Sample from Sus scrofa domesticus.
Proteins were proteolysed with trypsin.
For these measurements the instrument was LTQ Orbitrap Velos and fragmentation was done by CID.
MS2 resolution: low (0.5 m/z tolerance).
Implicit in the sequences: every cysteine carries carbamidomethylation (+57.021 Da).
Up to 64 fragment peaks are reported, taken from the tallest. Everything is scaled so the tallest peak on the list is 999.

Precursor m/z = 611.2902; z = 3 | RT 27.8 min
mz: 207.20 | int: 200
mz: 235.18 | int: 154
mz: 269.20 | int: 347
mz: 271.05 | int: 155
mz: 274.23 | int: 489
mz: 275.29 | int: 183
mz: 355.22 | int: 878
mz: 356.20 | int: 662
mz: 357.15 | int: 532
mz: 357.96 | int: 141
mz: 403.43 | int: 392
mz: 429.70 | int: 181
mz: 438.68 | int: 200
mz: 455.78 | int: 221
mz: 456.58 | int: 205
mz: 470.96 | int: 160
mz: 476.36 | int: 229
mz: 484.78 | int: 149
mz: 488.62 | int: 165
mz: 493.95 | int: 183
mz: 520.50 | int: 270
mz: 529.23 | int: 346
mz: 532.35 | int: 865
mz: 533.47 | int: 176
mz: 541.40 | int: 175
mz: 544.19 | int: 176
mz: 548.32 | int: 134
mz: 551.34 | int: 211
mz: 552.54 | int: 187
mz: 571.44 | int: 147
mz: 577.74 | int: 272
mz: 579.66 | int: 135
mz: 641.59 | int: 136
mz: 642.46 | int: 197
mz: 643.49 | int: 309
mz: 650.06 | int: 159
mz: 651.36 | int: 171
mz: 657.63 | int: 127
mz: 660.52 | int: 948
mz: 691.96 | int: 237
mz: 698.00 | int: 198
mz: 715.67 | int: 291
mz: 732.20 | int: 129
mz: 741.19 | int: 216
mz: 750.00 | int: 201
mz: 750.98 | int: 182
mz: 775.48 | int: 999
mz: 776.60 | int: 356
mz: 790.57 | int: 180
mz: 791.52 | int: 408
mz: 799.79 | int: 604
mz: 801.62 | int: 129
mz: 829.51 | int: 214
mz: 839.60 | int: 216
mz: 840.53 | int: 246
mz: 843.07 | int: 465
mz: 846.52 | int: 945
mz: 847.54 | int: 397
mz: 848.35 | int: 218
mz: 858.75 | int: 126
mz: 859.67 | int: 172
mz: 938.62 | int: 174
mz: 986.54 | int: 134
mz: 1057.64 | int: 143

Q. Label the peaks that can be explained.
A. [(274.23, "y2 +VR"), (403.43, "y3 +E"), (532.35, "y4 +E"), (660.52, "y5 +Q"), (775.48, "y6 +D"), (846.52, "y7 +A"), (750.00, "y14 2+"), (799.79, "y15 2+ +V"), (843.07, "y16 2+ +S"), (235.18, "b2 +FS"), (986.54, "b10"), (493.95, "b10 2+"), (1057.64, "b11 +A"), (529.23, "b11 2+"), (715.67, "b14 2+ +DQE"), (840.53, "b9-H2O"), (520.50, "b11-H2O 2+"), (207.20, "a2"), (829.51, "b16 2+ or y7-NH3"), (533.47, "y4 isotope"), (776.60, "y6 isotope"), (847.54, "y7 isotope")]

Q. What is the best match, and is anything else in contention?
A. FSVVHSGGSQADQEEVR (very high)